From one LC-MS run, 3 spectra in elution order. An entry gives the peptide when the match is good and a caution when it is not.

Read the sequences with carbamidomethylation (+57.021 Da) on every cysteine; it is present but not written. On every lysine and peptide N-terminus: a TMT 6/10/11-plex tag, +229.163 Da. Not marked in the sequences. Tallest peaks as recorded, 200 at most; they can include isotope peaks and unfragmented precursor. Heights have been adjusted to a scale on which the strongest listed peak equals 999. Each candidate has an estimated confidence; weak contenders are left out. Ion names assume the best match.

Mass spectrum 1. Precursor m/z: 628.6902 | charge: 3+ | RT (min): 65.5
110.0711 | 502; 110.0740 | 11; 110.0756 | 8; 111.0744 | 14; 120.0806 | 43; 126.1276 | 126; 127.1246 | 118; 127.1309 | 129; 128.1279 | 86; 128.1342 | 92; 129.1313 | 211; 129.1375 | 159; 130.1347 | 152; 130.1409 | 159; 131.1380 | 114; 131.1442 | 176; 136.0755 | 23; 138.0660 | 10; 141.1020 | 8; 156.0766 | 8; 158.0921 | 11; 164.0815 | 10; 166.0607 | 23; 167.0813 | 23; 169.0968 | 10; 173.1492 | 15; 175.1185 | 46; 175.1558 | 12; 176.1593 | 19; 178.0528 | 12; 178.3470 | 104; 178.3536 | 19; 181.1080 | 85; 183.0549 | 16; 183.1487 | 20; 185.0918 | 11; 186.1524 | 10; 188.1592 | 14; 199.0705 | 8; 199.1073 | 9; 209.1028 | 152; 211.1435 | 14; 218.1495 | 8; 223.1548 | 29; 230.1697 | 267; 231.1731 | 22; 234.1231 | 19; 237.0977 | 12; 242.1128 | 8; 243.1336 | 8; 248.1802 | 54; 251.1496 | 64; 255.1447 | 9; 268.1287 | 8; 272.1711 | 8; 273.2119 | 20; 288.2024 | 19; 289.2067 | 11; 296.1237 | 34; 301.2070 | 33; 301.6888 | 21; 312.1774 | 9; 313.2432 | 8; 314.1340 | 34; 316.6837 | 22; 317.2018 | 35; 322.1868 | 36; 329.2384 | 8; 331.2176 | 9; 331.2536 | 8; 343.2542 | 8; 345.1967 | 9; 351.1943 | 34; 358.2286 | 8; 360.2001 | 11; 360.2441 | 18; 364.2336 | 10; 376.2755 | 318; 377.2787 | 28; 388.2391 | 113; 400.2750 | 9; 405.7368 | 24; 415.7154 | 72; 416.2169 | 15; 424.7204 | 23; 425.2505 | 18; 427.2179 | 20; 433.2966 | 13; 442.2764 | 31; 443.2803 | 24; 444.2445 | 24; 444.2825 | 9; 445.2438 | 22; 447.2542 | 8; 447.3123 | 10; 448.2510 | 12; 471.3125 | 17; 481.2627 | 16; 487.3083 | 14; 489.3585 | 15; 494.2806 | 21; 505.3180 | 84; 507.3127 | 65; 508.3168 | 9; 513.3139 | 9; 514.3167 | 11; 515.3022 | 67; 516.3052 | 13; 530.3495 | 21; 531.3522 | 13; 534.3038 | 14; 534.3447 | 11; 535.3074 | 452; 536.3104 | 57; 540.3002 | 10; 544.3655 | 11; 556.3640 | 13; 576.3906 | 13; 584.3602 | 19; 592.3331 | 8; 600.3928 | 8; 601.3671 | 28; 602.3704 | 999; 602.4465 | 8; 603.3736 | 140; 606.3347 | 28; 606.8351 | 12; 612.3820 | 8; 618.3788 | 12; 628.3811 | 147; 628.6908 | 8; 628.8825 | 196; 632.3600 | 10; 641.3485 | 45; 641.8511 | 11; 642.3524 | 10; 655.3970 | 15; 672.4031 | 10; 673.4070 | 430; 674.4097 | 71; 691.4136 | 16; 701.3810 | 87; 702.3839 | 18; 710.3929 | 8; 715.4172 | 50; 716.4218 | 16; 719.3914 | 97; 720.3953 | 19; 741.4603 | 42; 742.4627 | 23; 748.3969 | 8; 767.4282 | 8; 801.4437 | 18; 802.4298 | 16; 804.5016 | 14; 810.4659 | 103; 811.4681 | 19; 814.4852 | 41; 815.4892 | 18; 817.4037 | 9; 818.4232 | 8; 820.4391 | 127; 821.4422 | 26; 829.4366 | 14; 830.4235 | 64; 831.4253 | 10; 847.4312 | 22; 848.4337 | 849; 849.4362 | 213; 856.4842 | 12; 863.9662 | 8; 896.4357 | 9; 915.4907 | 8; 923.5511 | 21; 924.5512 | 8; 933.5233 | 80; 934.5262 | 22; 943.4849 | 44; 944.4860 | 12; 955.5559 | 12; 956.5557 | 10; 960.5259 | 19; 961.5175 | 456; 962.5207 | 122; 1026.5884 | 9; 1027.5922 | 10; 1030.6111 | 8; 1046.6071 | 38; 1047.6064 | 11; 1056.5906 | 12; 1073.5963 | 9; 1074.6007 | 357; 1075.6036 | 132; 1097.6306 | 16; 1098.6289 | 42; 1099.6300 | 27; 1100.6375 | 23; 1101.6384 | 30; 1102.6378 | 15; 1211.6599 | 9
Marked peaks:
ion	m/z
y1	376.28
y2	505.32
y3	602.37
y3 2+	301.69
y4	673.41
y5	810.47
y5 2+	405.74
y6	923.55
b1	317.20
b2	388.24
b3	535.31
b4	632.36
b5	719.39
b6	848.43
b7	961.52
b8	1074.60
b9	1211.66
b9 2+	606.33
y2-H2O	487.31
y3-H2O	584.36
y4-H2O	655.40
b5-H2O	701.38
b6-H2O	830.42
b8-H2O	1056.59
a2	360.24
a3	507.31
a6	820.44
a7	933.52
a8	1046.61
p 3+	628.69
internal AP-CO	141.10
internal PS-H2O	167.08
internal AP	169.10
internal HA-CO	181.11
internal PS	185.09
internal HA	209.10
internal LH-CO	223.15
internal EI	243.13
internal LH	251.15
internal PSE-H2O	296.12
internal PSE	314.13
internal LHA	322.19
internal ILH	364.23
internal PSEI	427.22
internal PSEIL	540.30
imm H	110.07
imm F	120.08
whole tag	230.17
reporter	126.13
reporter	127.12
reporter	127.13
reporter	128.13
reporter	128.13
reporter	129.13
reporter	129.14
reporter	130.13
reporter	130.14
reporter	131.14
reporter	131.14
imm H 13C	111.07
whole tag 13C	231.17
y1 13C	377.28
a3 13C	508.32
b3 13C	536.31
y3 13C	603.37
b9 2+ 13C	606.84
y4 13C	674.41
b5-H2O 13C	702.38
b5 13C	720.40
y5 13C	811.47
a6 13C	821.44
b6-H2O 13C	831.43
b6 13C	849.44
y6 13C	924.55
a7 13C	934.53
b7 13C	962.52
a8 13C	1047.61
b8 13C	1075.60
Top hit: SAFPSEILHAPEK
Conf.: 99%
Calculated monoisotopic mass: 1883.0558 Da | Error: -3.8 ppm | Bond coverage: 12 of 12 | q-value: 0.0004

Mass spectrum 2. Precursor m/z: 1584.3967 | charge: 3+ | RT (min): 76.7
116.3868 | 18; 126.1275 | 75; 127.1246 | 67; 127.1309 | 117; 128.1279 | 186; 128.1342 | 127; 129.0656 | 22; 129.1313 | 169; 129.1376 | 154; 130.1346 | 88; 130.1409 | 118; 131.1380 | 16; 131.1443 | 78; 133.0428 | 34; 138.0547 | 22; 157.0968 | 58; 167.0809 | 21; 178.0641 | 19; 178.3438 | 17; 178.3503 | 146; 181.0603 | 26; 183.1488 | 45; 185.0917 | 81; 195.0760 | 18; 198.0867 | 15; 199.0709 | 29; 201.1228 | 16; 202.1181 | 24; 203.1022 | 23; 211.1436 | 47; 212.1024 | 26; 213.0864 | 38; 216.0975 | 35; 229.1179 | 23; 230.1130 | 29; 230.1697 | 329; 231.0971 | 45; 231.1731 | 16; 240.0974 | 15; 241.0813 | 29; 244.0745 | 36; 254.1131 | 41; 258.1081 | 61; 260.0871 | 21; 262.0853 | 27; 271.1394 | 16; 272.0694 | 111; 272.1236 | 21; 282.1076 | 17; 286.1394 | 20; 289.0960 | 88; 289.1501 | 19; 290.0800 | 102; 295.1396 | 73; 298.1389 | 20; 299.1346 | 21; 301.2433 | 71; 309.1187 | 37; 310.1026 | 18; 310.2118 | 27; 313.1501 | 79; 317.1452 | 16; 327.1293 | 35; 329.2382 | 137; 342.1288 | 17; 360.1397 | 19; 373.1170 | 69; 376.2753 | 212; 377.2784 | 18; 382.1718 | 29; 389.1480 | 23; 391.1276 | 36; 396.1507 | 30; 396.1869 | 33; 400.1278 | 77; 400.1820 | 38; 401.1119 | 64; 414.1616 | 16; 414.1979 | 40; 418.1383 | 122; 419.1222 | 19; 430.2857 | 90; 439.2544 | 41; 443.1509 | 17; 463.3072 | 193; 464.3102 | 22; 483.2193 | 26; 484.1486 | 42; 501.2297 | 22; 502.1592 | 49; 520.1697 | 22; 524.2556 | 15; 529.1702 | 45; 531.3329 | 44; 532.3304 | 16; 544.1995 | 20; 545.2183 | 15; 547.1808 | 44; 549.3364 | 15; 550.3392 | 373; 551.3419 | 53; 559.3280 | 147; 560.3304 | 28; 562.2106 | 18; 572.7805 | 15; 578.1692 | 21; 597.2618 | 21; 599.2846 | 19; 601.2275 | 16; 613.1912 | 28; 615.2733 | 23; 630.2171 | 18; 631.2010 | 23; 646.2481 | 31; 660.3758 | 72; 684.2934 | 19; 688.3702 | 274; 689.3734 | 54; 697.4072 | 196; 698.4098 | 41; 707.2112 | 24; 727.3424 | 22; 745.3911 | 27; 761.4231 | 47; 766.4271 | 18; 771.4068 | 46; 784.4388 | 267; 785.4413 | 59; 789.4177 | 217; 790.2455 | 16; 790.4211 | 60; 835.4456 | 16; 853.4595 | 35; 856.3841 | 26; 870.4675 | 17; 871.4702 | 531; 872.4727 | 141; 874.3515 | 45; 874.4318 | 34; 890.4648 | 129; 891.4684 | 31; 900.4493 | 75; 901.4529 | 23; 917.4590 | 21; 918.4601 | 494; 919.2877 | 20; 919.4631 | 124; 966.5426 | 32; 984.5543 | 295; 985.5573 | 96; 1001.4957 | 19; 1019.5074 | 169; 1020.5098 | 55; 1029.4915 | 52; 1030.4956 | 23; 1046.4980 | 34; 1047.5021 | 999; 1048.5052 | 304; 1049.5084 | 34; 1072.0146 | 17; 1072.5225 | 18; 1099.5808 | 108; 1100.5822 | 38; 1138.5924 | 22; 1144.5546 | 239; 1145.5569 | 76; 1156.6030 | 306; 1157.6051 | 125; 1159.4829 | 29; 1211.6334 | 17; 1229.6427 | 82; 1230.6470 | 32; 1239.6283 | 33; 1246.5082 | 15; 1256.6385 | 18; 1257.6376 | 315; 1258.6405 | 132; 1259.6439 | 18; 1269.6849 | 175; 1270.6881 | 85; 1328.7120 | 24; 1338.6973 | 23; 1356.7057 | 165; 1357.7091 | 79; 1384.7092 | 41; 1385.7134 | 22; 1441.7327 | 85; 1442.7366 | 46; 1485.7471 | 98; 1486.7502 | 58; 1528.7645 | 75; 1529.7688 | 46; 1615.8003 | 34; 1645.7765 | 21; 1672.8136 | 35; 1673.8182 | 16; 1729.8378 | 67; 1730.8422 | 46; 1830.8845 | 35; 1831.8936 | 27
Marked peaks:
ion	m/z
y1	376.28
y2	463.31
y3	550.34
y4	697.41
y5	784.44
y6	871.47
y7	984.55
y8	1099.58
y9	1156.60
y10	1269.68
y11	1384.71
y12	1441.73
y13	1528.76
y14	1615.80
y15	1672.81
y16	1729.84
y17	1830.88
y20 2+	1072.01
b1	329.24
b2	430.29
b3	559.33
b4	688.37
b5	789.42
b6	918.46
b7	1047.50
b8	1144.55
b9	1257.64
b10	1356.71
b11	1485.75
b12	1645.78
y3-H2O	532.33
y5-H2O	766.43
y6-H2O	853.46
y7-H2O	966.54
y9-H2O	1138.59
b5-H2O	771.41
b6-H2O	900.45
b7-H2O	1029.49
b9-H2O	1239.63
b10-H2O	1338.70
a1	301.24
a3	531.33
a4	660.38
a5	761.42
a6	890.46
a7	1019.51
a9	1229.64
a10	1328.71
internal SP-CO	157.10
internal SP-H2O	167.08
internal PI-CO	183.15
internal SP	185.09
internal SQ-H2O	198.09
internal IS	201.12
internal QT-CO	202.12
internal TE-CO	203.10
internal PI	211.14
internal QT-H2O	212.10
internal TE-H2O	213.09
internal SQ	216.10
internal VE	229.12
internal QT	230.11
internal TE	231.10
internal QE-H2O	240.10
internal SPS-H2O	254.11
internal QE	258.11
internal SGD	260.09
internal EC-CO	262.09
internal EC-H2O	272.07
internal SPS	272.12
internal GDL	286.14
internal CQ	289.10
internal EC	290.08
internal PSQ-H2O	295.14
internal SQT-H2O	299.13
internal PIV	310.21
internal PSQ	313.15
internal SQT	317.15
internal TEE-H2O	342.13
internal TEE	360.14
internal CET-H2O	373.12
internal VEC	389.15
internal CET	391.13
internal ECQ-H2O	400.13
internal SPSQ	400.18
internal ECE-H2O	401.11
internal PSQT	414.20
internal ECQ	418.14
internal ECE	419.12
internal EPIV	439.25
internal ECET	520.17
internal ECQE	547.18
internal CQEC	578.17
internal PIVEC	599.28
internal PIVECQ	727.34
imm C(cam)	133.04
whole tag	230.17
reporter	126.13
reporter	127.12
reporter	127.13
reporter	128.13
reporter	128.13
reporter	129.13
reporter	129.14
reporter	130.13
reporter	130.14
reporter	131.14
reporter	131.14
whole tag 13C	231.17
y1 13C	377.28
y2 13C	464.31
y3 13C	551.34
b3 13C	560.33
b4 13C	689.37
y4 13C	698.41
y5 13C	785.44
b5 13C	790.42
y6 13C	872.47
a6 13C	891.47
b6-H2O 13C	901.45
b6 13C	919.46
y7 13C	985.56
a7 13C	1020.51
b7-H2O 13C	1030.50
b7 13C	1048.51
b7 13C2	1049.51
y20 2+ 13C	1072.52
y8 13C	1100.58
b8 13C	1145.56
y9 13C	1157.61
a9 13C	1230.65
b9 13C	1258.64
b9 13C2	1259.64
y10 13C	1270.69
b10 13C	1357.71
y11 13C	1385.71
y12 13C	1442.74
b11 13C	1486.75
y13 13C	1529.77
y15 13C	1673.82
y16 13C	1730.84
y17 13C	1831.89
Top hit: VTEETEEPIVECQECETEVSPSQTGGSSGDLGDISSFSSK with an M+1 precursor
Conf.: 95%
Calculated monoisotopic mass: 4749.1686 Da | Bond coverage: 30 of 39 | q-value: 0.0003

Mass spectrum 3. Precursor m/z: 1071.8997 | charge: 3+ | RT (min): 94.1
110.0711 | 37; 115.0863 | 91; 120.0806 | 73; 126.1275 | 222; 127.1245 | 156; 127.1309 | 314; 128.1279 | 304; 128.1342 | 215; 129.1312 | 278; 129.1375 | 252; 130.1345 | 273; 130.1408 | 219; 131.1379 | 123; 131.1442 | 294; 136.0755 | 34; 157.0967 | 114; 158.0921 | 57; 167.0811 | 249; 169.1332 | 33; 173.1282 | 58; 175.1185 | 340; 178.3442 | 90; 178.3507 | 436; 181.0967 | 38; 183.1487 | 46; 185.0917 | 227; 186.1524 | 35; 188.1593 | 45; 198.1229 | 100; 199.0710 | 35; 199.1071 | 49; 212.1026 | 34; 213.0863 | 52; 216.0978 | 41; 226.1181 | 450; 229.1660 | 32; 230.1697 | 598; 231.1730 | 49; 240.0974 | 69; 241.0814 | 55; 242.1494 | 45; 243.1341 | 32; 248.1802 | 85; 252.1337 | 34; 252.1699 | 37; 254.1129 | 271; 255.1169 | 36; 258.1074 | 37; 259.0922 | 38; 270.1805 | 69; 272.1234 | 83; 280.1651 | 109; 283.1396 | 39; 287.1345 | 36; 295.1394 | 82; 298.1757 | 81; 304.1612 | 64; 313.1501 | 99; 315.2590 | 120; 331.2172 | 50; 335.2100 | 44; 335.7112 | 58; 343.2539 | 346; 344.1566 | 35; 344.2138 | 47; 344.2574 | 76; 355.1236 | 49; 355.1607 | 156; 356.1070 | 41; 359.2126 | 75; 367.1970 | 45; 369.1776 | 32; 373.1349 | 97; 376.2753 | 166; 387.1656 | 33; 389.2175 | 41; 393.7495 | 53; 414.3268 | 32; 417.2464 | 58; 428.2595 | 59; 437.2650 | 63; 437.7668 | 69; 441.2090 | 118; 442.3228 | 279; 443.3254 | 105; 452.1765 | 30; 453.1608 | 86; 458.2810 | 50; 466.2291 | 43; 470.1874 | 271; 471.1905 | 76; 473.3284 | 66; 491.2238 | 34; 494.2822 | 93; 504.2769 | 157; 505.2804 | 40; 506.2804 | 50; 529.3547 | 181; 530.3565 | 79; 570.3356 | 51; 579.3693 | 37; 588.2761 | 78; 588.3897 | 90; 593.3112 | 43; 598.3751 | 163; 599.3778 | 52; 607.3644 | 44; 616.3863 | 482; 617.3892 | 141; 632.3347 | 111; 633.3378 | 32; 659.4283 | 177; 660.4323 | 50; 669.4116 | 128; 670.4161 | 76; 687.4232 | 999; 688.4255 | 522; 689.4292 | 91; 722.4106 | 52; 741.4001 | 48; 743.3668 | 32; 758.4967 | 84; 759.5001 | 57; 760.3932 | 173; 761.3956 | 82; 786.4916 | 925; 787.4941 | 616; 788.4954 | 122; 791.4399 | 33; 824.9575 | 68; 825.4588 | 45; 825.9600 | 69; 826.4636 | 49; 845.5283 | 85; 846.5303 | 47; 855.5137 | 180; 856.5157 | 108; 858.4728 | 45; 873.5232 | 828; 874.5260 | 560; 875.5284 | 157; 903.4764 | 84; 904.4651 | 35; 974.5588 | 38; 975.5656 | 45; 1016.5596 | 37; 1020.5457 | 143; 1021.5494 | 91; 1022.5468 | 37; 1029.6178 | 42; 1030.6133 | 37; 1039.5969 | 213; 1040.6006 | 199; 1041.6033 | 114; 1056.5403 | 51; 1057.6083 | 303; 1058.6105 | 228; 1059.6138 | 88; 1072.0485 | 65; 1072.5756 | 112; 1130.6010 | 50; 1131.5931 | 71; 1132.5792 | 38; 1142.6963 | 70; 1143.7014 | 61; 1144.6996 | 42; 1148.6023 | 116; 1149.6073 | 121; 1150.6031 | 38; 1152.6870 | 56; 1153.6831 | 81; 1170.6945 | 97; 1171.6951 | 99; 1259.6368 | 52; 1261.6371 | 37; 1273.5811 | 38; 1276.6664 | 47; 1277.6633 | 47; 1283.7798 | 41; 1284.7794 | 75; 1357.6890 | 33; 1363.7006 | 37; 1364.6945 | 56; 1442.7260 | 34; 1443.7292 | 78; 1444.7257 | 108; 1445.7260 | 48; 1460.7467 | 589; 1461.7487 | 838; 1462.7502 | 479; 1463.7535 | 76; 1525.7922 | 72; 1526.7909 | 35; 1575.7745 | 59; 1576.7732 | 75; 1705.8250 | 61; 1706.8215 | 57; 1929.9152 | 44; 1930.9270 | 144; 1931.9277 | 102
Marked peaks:
ion	m/z
y1	175.12
y2	304.16
y3	417.25
y4	504.28
y5	632.33
y6	760.39
y8	1020.55
y9	1148.60
y10	1276.67
y11	1363.70
y12	1460.75
y13	1575.77
y16	1930.93
b1	343.25
b2	442.32
b3	529.35
b4	616.39
b5	687.42
b6	786.49
b7	873.52
b9	1057.61
b10	1170.69
b11	1283.78
y1-NH3	158.09
y2-NH3	287.13
y6-NH3	743.37
y9-H2O	1130.60
y10-NH3	1259.64
y12-H2O	1442.73
y12-NH3	1443.73
b4-H2O	598.38
b5-H2O	669.41
b7-H2O	855.51
b9-H2O	1039.60
b10-H2O	1152.69
a1	315.26
a2	414.33
a4	588.39
a5	659.43
a6	758.50
a7	845.53
a9	1029.62
a10	1142.70
internal SP-CO	157.10
internal SP-H2O	167.08
internal SP	185.09
internal DP	213.09
internal SQ	216.10
internal Q(+0.98)E-H2O	241.08
internal LQ	242.15
internal LE	243.13
internal SPS-H2O	254.11
internal Q(+0.98)E	259.09
internal SPS	272.12
internal PSI-H2O	280.17
internal PSQ-H2O	295.14
internal PSI	298.18
internal PSQ	313.15
internal SQQ	344.16
internal QFL	389.22
internal PSQQ	441.21
internal SQQF	491.22
internal PSQQF	588.28
imm F	120.08
whole tag	230.17
reporter	126.13
reporter	127.12
reporter	127.13
reporter	128.13
reporter	128.13
reporter	129.13
reporter	129.14
reporter	130.13
reporter	130.14
reporter	131.14
reporter	131.14
whole tag 13C	231.17
internal SPS-H2O 13C	255.12
b1 13C	344.26
b2 13C	443.33
y4 13C	505.28
b3 13C	530.36
b4-H2O 13C	599.38
b4 13C	617.39
y5 13C	633.34
a5 13C	660.43
b5-H2O 13C	670.42
b5 13C	688.43
b5 13C2	689.43
a6 13C	759.50
y6 13C	761.40
b6 13C	787.49
b6 13C2	788.50
a7 13C	846.53
b7-H2O 13C	856.52
b7 13C	874.53
b7 13C2	875.53
y8 13C	1021.55
y8 13C2	1022.55
a9 13C	1030.61
b9-H2O 13C	1040.60
b9-H2O 13C2	1041.60
b9 13C	1058.61
b9 13C2	1059.61
a10 13C	1143.70
a10 13C2	1144.70
y9 13C	1149.61
y9 13C2	1150.60
b10 13C	1171.70
y10 13C	1277.66
y11 13C	1364.69
y12-NH3 13C	1444.73
y12-NH3 13C2	1445.73
y12 13C	1461.75
y12 13C2	1462.75
y12 13C3	1463.75
y13 13C	1576.77
y16 13C	1931.93
Top hit: LVSSAVSPSIIPQ(+0.98)EDPSQQFLQQSLER
Conf.: 65%
Competing matches: LVSSAVSPSIIPQEDPSQQFLQQSLER with an M+1 precursor (25%)

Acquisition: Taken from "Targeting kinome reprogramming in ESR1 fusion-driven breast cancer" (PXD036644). Organisms in this study: Homo sapiens and Mus musculus. The study profiles proteome, phosphoproteome and enriched kinome of estrogen receptor-positive breast cancer patient-derived xenograft tumors, including ESR1 fusion-driven models, to find kinase reprogramming that could be targeted. Tumors were compared in multiplexed TMT experiments with deep fractionation and by targeted kinobead assays. Recorded for this sample: material: patient-derived xenograft tumor; clinical group: ER-positive breast cancer; fraction: 05. Enzyme used for proteolysis: trypsin. Run on LTQ Orbitrap, fragmented with HCD.